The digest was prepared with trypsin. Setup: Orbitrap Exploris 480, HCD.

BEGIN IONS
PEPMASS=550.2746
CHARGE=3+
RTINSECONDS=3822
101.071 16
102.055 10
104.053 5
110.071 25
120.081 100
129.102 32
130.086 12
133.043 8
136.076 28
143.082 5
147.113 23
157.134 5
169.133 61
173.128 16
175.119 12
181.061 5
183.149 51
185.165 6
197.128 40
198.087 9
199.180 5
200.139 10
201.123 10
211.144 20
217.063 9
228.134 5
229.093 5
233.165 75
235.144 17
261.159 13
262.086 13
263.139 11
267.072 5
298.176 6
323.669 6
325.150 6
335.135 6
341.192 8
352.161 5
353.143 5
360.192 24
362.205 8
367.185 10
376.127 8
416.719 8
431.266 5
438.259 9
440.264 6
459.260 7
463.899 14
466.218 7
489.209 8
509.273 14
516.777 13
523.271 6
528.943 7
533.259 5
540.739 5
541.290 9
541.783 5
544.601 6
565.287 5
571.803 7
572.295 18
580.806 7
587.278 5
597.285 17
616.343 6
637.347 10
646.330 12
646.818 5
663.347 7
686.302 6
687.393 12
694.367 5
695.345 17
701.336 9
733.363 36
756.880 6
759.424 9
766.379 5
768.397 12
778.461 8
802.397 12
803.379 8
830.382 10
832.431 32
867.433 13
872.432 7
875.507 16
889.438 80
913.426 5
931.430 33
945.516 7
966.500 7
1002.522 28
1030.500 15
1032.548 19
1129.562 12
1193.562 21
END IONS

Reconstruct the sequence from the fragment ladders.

A precursor at m/z 550.2746 with charge 3+ means a neutral mass of 1647.802 Da.

The y ions, taken from the C-terminus, build up from water plus a proton (19.018):
y1 147.113: +128.095 = K
y3 362.205: +215.092 = a gap (could be N + T, or Q + S, in either order)
y4 509.273: +147.068 = F
y5 646.330: +137.057 = H
y6 733.363: +87.033 = S
y7 832.431: +99.068 = V
y8 945.516: +113.085 = L/I
y9 1032.548: +87.032 = S
From: last y ion; to: whole peptide (MH+); difference: 616.26 = an open gap

b series, read from the N-terminus, starting from a proton (1.007):
b2 262.086: +261.079 = a gap (could be C(+57.02) + T, or M(+15.99) + N, in either order)
b3 376.127: +114.041 = N
b4 489.209: +113.082 = L/I

b 489.209 plus y 1032.548 differs from the neutral mass plus two protons by 128.06 = Q

Combined: <261.079>NLQSLVSHF<215.092>K. These steps give only the mass of each gap. L = Leu or Ile.

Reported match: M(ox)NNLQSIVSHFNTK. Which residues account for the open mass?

261.079 Da is M(ox)N, whose residues add up to 261.078.
215.092 Da is NT, whose residues add up to 215.091.
Calculated mass 1647.804 Da; observed 1647.802 Da.

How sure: almost certain
Peak assignments:
101.071: imm Q
104.053: imm M
110.071: imm H
120.081: imm F
129.102: y1-H2O+
130.086: y1-NH3+
147.113: y1+
198.087: b2-CH4SO+
262.086: b2+
323.669: y5++
362.205: y3+
367.185: y6++
376.127: b3+
416.719: y7++
489.209: b4+
509.273: y4+
516.777: y9++
528.943: prec-CH4SO+++
544.601: prec-NH3+++
571.803: y10-H2O++
572.295: y10-NH3++
580.806: y10++
637.347: y11++
646.330: y5+
694.367: y12++
701.336: b12++
733.363: y6+
832.431: y7+
945.516: y8+
1032.548: y9+
Apparently also in the isolation window: FIPVYVTENM(ox)VGHK, 3+, precursor 550.62. Ions: b2+ 261.159, y3+ 341.192, y4+ 440.264, y7+ 830.382, y8+ 931.430, y9+ 1030.500, y10+ 1193.562